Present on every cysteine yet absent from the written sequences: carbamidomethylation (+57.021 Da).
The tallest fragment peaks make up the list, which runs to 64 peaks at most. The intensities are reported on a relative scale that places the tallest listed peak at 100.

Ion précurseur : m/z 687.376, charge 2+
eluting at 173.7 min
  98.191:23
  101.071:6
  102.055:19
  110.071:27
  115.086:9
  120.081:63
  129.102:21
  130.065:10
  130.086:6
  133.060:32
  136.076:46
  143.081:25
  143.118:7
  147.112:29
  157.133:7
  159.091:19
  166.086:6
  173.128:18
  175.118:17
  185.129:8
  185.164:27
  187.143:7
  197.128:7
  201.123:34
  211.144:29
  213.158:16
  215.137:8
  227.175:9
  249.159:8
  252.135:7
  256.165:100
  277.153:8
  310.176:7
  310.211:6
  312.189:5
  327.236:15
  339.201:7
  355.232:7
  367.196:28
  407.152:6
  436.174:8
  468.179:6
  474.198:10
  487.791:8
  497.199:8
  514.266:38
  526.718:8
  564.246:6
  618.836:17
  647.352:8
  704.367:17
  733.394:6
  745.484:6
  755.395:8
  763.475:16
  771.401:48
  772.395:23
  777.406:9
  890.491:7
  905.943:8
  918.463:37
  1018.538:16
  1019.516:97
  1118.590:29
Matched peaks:
mz,ion
147.112,y_1 +K
310.176,y_2 +Y
367.196,y_3 +G
514.266,y_4 +F
771.401,y_7 +GSI
918.463,y_8 +F
1019.516,y_9 +T
1118.590,y_10 +V
143.081,b_2 +AA
256.165,b_3 +L
355.232,b_4 +V
129.102,y_1-H2O
130.086,y_1-NH3
115.086,a_2
327.236,a_4
157.133,internal-AL-CO
173.128,internal-VT-CO
185.129,internal-AL
185.164,internal-LV-CO
201.123,internal-VT
213.158,internal-LV
120.081,immonium F
136.076,immonium Y
Leading candidate: AALVTFGSIFGYK
Conf.: high
Also possible: n/a
Monoisotopic mass: 1372.7391 Da
Share of listed intensity explained: 60%
Protein match: Transmembrane protein 14A (TMEM14A, Q9Y6G1)
Order taken from the database: G7-I9

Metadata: Sample species: Homo sapiens. Sample conditions: material: cultured cells; medium: RPMI 1640 with 10% fetal calf serum. Ion dissociation was performed by HCD.